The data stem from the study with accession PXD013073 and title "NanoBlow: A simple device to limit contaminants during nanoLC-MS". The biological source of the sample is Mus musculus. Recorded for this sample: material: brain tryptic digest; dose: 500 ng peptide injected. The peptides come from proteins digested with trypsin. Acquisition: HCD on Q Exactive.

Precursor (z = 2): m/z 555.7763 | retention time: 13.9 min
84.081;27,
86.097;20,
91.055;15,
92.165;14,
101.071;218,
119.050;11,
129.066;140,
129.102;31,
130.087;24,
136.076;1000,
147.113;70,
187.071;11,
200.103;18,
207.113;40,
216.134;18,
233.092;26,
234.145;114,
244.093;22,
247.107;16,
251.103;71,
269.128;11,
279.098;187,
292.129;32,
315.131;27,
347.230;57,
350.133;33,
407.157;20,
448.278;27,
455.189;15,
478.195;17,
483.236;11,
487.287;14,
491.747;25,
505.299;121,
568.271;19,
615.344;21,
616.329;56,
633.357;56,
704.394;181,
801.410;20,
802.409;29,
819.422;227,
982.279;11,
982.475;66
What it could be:
#1 GAYDAQGTLSK | 0.99
Modifications: none | Molecular formula: C47H75N13O18 | Monoisotopic mass: 1109.5353 Da | Bond coverage: 9 of 10 | Observed mass: 1109.538 Da
Fragment annotation:
m/z 136.076: immonium Y
m/z 819.422: y8
m/z 101.071: a2
m/z 279.098: int YD
m/z 704.394: y7
m/z 129.066: b2
m/z 505.299: y5
m/z 234.145: y2
m/z 251.103: int YD-CO
m/z 147.113: y1
m/z 347.230: y3
m/z 616.329: y6-NH3
m/z 633.357: y6
m/z 350.133: int AYD
m/z 292.129: b3
m/z 129.102: y1-H2O
m/z 84.081: immonium K-NH3
m/z 315.131: int DAQ
m/z 448.278: y4
m/z 491.747: y9^2
m/z 130.087: y1-NH3
m/z 615.344: y6-H2O
m/z 801.410: y8-H2O
m/z 86.097: immonium L/I
m/z 407.157: b4
m/z 200.103: int AQ
m/z 216.134: y2-H2O
m/z 478.195: b5
m/z 487.287: y5-H2O
m/z 187.071: int DA
m/z 483.236: y9-NH3^2